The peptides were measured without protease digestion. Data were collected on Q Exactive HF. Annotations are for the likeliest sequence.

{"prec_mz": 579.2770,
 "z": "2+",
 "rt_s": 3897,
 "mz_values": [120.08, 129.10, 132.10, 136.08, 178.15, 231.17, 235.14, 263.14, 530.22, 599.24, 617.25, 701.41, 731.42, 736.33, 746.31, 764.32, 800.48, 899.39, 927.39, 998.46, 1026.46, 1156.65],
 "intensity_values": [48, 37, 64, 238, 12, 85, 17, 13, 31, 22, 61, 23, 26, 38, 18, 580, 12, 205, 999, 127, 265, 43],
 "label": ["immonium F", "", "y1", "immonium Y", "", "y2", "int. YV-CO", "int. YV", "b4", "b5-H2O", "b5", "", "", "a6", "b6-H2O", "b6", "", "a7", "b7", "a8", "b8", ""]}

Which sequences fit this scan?
REEDSFYVI
Conf.: 0.99
Not ruled out: none in contention

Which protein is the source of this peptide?
Acyl-CoA dehydrogenase family member 10 (ACAD10, Q6JQN1), residues 812 to 820.